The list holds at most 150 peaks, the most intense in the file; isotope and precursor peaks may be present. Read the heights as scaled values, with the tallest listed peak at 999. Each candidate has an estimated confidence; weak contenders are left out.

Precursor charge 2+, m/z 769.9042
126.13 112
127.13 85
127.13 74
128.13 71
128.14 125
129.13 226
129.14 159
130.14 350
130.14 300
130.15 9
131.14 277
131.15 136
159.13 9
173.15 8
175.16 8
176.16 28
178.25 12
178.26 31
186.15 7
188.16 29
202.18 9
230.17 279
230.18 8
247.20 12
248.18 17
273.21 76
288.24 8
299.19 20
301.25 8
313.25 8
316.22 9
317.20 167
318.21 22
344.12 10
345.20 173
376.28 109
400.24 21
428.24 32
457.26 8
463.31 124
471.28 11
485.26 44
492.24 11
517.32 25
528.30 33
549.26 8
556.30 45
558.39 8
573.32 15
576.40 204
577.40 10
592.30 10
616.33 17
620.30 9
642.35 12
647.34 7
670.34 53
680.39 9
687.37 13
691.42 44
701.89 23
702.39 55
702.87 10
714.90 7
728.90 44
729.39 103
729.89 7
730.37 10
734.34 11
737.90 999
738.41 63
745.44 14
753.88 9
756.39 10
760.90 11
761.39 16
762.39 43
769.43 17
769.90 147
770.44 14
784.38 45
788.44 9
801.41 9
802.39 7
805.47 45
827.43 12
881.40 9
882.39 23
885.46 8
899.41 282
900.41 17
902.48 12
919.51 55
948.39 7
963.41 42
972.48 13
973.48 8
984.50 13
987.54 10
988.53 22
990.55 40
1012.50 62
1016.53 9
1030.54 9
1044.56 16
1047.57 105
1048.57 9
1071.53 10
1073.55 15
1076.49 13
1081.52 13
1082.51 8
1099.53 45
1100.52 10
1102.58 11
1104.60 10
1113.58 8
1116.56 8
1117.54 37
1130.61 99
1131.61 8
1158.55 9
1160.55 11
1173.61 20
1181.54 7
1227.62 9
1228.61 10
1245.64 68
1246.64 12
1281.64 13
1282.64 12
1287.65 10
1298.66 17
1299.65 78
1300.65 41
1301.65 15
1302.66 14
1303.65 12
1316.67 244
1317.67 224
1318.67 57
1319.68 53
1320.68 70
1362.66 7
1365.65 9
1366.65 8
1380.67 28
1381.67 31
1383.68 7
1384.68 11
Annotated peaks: 737.90 parent-CH4SO²⁺, 130.14 tag reporter, 130.14 tag reporter, 899.41 b7-CH4SO, 230.17 intact tag, 131.14 tag reporter, 129.13 tag reporter, 576.40 y3, 345.20 b1, 317.20 a1, 129.14 tag reporter, 769.90 parent²⁺, 131.15 tag reporter, 128.14 tag reporter, 463.31 y2, 126.13 tag reporter, 376.28 y1, 1047.57 y8, 1130.61 y9-CH4SO, 127.13 tag reporter, 127.13 tag reporter, 128.13 tag reporter, 738.41 parent-CH4SO²⁺ iso1, 1012.50 b8-CH4SO, 919.51 y6, 670.34 b5-CH4SO, 556.30 b4-CH4SO, 805.47 y5, 784.38 b6-CH4SO, 1099.53 b9-CH4SO, 691.42 y4, 485.26 b3-CH4SO, 963.41 b7, 990.55 y7, 428.24 b2-CH4SO, 900.41 b7-CH4SO iso1, 761.39 parent-NH3²⁺, 1076.49 b8, 902.48 y6-NH3, 760.90 parent-H2O²⁺, 492.24 b2, 734.34 b5, 577.40 y3 iso1, 592.30 a4, 344.12 internal NND, 788.44 y5-NH3, 1030.54 y8-NH3, 1048.57 y8 iso1, 620.30 b4, 130.15 tag reporter, 549.26 b3, 558.39 y3-H2O, 1131.61 y9-CH4SO iso1
Candidate sequences:
- (tmt)-DM(ox)GANNDLSK(tmt) - 0.99
Molecular formula: C57[13C]8H109N15[15N]2O23S
Error: +8.2 ppm
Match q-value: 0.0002
Measured neutral mass: 1537.794 Da
Order taken from the database: none

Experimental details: The specimen is from Desulfitobacterium hafniense DCB-2. Experimental condition: strain: DCB-2; material: cells; extract: OFF-Gel peptide fraction; fraction: 01. The sample was digested using trypsin. The instrument was Orbitrap Fusion Lumos, and the fragmentation method was HCD.